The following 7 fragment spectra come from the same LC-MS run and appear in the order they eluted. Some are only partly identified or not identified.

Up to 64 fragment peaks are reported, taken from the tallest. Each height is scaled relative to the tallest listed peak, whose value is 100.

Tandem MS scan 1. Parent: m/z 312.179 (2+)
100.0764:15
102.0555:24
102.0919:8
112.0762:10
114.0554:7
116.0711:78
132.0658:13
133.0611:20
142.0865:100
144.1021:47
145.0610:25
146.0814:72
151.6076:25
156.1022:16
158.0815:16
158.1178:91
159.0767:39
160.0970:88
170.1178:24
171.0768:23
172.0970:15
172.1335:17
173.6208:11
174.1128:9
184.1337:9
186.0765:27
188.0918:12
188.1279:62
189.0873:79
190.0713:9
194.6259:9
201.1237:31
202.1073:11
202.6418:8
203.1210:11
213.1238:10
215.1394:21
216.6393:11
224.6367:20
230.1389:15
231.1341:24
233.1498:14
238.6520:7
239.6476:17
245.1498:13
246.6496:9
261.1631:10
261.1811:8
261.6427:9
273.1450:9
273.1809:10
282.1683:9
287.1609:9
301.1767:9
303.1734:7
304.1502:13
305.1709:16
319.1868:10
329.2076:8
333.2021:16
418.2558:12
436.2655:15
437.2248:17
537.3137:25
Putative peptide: no confident match

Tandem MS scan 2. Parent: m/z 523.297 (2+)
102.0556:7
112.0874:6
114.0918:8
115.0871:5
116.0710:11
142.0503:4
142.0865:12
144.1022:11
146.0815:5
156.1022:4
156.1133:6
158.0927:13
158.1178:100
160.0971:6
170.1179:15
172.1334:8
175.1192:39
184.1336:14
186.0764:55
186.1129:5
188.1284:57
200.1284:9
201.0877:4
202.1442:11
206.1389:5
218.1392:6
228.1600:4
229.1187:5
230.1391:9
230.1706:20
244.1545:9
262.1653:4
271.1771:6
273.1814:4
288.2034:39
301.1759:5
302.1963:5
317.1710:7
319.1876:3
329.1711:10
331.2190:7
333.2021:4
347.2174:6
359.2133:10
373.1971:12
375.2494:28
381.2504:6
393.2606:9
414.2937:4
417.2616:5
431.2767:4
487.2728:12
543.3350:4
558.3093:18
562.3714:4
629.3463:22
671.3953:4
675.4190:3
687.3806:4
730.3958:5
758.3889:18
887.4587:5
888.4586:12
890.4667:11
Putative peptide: (tmt)-EQAAELR
Chance of being right: 75%
Peaks accounted for: 102.0556 = immonium E, 112.0874 = immonium R-NH3, 158.0927 = y1-NH3, 175.1192 = y1, 230.1706 = whole tag, 271.1771 = y2-NH3, 288.2034 = y2, 331.2190 = a1, 359.2133 = b1, 487.2728 = b2, 558.3093 = b3, 629.3463 = b4, 687.3806 = y6, 730.3958 = a5, 758.3889 = b5

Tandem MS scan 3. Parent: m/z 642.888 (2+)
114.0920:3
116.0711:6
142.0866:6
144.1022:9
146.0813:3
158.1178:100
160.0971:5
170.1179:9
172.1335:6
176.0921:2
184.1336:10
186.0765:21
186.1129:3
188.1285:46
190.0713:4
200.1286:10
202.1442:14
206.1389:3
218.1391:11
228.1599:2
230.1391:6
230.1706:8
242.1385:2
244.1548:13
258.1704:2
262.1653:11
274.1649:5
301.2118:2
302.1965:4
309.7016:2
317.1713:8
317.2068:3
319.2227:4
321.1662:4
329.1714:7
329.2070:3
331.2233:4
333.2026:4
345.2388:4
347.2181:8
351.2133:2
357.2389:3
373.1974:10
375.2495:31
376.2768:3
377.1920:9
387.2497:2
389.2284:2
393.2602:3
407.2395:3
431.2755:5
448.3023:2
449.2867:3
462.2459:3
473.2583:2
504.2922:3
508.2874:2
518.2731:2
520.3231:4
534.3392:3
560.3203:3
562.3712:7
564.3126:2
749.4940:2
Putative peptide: unknown

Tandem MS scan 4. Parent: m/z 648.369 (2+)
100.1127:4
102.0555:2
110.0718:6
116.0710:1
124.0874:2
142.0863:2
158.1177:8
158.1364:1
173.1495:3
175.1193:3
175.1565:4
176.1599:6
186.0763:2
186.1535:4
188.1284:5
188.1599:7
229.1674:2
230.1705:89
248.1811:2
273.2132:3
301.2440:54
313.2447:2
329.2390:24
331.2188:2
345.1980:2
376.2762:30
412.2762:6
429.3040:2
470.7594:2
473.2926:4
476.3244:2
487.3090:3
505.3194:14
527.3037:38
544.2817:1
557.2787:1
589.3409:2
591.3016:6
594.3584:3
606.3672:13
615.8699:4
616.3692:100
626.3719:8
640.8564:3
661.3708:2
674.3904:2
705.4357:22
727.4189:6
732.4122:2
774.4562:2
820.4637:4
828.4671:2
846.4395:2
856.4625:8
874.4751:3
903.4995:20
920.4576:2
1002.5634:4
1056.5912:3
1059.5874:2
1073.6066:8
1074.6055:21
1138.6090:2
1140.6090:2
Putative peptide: (tmt)-VM(ox)DVTEK(tmt)
Chance of being right: 99%
Intensity explained: 75%
Order taken from the database: none
Peaks accounted for: 102.0555 = immonium E, 230.1705 = whole tag, 301.2440 = a1, 329.2390 = b1, 376.2762 = y1, 412.2762 = b2-CH4SO, 487.3090 = y2-H2O, 505.3194 = y2, 527.3037 = b3-CH4SO, 589.3409 = y3-NH3, 591.3016 = b3, 606.3672 = y3, 616.3692 = parent-CH4SO^2, 626.3719 = b4-CH4SO, 705.4357 = y4, 727.4189 = b5-CH4SO, 820.4637 = y5, 856.4625 = b6-CH4SO, 903.4995 = y6-CH4SO, 920.4576 = b6

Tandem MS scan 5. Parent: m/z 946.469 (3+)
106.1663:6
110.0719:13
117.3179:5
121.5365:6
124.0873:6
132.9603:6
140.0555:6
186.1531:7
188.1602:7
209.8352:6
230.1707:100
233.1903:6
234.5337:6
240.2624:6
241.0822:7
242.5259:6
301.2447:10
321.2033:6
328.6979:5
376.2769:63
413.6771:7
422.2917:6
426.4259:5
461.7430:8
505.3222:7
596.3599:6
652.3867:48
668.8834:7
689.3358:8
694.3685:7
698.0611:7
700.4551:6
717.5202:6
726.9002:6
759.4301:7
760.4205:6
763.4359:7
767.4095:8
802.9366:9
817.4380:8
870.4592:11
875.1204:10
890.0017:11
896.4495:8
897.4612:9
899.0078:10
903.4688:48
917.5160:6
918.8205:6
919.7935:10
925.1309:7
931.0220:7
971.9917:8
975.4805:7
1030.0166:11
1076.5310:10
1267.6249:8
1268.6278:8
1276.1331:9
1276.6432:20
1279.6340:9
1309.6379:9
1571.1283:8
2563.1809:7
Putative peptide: none found

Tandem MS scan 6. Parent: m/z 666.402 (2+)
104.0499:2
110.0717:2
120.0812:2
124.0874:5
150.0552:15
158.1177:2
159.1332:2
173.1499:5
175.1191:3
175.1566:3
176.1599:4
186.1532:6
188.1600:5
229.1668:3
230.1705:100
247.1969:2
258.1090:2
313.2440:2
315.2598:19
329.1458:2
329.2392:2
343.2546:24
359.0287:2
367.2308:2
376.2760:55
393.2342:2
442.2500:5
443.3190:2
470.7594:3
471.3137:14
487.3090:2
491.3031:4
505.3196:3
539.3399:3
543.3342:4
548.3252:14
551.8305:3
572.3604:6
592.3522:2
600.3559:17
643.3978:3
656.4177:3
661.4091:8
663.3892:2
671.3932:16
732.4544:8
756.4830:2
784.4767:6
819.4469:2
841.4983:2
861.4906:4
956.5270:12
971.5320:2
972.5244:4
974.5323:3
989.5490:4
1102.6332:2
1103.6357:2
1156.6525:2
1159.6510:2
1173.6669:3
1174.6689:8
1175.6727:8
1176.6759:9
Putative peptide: (tmt)-IQAEAVDK(tmt)
Chance of being right: 45%
Other possibilities: (tmt)-IQEAAVDK(tmt), 5%
The order of two neighbouring residues is in doubt.
Peaks accounted for (top candidate): 230.1705 = whole tag, 315.2598 = a1, 329.1458 = QAE internal, 343.2546 = b1, 376.2760 = y1, 443.3190 = a2, 471.3137 = b2, 491.3031 = y2, 572.3604 = y3-H2O, 643.3978 = y4-H2O, 661.4091 = y4, 671.3932 = b4, 841.4983 = b6, 861.4906 = y6, 956.5270 = b7, 971.5320 = y7-H2O, 972.5244 = y7-NH3, 989.5490 = y7

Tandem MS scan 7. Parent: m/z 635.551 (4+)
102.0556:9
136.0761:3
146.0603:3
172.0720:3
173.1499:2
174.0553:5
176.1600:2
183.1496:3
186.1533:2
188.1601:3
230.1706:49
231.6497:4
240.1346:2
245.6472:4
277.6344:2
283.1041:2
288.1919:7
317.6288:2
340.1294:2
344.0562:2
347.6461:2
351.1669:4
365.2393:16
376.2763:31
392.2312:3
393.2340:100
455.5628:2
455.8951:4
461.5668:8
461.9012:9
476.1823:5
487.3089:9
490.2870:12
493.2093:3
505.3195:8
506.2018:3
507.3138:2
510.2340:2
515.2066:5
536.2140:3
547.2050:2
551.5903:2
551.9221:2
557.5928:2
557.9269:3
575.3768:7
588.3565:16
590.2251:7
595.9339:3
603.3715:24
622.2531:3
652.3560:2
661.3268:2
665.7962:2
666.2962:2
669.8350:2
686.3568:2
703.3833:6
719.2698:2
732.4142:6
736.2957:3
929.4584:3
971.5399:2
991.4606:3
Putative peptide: none found

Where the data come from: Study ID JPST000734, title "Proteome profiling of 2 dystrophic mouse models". The sample analysed here came from Mus musculus. Experimental condition: strain: C57BL/6 background; material: tibialis anterior muscle; health: mixed: healthy and Duchenne muscular dystrophy models; time: 80 weeks of age; multiplexed genotypes: wild type, mdx, mdx52 (3 mice each); fraction: IEF fraction 43. Proteins were digested with trypsin. Measured on Q Exactive (HCD).